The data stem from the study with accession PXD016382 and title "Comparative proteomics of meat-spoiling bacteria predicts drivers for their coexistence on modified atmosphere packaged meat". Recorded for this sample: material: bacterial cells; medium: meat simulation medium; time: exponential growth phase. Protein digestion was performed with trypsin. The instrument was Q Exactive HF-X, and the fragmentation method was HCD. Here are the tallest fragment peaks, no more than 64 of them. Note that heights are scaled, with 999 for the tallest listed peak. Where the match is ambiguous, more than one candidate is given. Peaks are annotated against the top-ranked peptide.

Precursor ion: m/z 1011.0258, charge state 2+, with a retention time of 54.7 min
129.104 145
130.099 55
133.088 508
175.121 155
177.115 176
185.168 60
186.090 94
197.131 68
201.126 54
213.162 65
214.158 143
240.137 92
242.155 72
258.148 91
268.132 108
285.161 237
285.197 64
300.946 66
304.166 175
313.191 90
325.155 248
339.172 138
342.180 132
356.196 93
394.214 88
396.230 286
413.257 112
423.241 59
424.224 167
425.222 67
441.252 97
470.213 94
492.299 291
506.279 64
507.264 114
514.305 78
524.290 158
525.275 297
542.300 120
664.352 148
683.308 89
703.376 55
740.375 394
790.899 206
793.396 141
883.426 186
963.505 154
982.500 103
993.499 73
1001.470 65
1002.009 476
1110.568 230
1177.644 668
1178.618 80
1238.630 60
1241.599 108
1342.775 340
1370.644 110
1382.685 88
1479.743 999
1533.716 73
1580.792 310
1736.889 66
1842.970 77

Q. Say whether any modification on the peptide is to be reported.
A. None to report.

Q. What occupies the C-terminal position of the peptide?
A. Arginine [R].

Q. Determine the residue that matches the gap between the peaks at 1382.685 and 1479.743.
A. Gap of 97.058 observed, consistent with residue mass 97.053 for proline (P).

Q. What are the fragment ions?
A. 175.12 y1 +R, 492.30 y4 +GFI, 664.35 y6 +GD, 793.40 y7 +E, 963.51 y9 +GI, 1110.57 y10 +F, 1238.63 y11 +Q, 1382.69 y13 +GS, 1479.74 y14 +P, 740.38 y14++, 1580.79 y15 +T, 790.90 y15++, 1736.89 y17 +GV, 186.09 b2 +QG, 285.16 b3 +V, 342.18 b4 +G, 441.25 b5 +V, 542.30 b6 +T, 268.13 b3-NH3, 325.16 b4-NH3, 423.24 b5-H2O, 424.22 b5-NH3, 524.29 b6-H2O, 525.28 b6-NH3, 413.26 a5, 514.31 a6, 1002.01 p-H2O++, 201.13 int VT, 240.14 int GVT-H2O, 258.15 int GVT, 313.19 int GVGV

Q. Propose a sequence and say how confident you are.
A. QGVGVTPGSQFGIEGDGFIR 99%

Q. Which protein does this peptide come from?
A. cysteine-S-conjugate beta-lyase (CNY62_07520, A0A1D2L589, Brochothrix thermosphacta), residues 341 to 360; the same sequence is also encoded elsewhere (other genes: 1).